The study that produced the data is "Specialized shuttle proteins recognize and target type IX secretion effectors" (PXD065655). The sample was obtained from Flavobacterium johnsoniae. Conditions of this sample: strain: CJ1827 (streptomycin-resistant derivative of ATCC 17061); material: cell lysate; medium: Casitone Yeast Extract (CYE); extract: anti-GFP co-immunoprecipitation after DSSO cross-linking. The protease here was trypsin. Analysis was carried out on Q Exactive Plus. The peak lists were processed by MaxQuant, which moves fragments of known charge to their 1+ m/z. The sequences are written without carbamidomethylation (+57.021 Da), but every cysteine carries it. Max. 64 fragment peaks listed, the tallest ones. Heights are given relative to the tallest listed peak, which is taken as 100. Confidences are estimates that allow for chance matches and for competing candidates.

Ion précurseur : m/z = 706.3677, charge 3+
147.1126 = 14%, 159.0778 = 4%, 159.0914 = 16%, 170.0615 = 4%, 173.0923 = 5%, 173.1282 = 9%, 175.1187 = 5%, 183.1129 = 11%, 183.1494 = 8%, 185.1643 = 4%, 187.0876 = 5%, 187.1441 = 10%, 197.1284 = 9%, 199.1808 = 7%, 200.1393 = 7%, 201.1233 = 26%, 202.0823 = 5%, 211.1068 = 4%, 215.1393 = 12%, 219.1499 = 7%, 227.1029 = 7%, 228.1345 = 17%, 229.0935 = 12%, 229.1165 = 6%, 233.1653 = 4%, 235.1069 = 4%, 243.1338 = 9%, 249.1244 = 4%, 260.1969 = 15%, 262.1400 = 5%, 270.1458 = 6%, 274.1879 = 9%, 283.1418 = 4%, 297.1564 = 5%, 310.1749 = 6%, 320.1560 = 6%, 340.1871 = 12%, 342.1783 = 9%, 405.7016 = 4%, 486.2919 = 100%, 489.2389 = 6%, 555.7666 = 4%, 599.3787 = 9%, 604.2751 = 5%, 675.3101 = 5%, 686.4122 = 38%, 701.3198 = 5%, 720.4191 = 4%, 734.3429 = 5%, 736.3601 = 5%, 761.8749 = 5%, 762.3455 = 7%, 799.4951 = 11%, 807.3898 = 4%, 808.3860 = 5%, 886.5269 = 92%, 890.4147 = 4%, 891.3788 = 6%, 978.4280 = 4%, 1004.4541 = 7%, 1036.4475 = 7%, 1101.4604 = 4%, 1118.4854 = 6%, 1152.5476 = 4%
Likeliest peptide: INNFDASQNNISISIPELK
Posterior probability: 99%
Alternative assignments: nothing close
PTMs: none; Formula: C92H149N25O32; Calculated monoisotopic mass: 2116.0800 Da; Cleavages seen: 16 of 18; Protein: Beta-glucuronidase (Fjoh_4198, A5FC62); Location: 232-250; Precursor neutral mass: 2116.081 Da; Residues the ladder does not order: I1-N2, P16-E17
Fragment ions: y1 (147.11), y2 (260.20), y4 (486.29), y5 (599.38), y6 (686.41), y7 (799.50), y8 (886.53), b2 (228.13), b3 (342.18), b4 (489.24), b5 (604.28), b6 (675.31), b7 (762.35), b8 (890.41), b9 (1004.45), b10 (1118.49), b2-17 (211.11), b10-17 (1101.46), a2 (200.14), int. AS (159.08), int. IS-28 (173.13), int. IS-18 (183.11), int. IS (201.12), int. EL-28 (215.14), int. PE (227.10), int. NN (229.09), int. EL (243.13), int. IPE (340.19)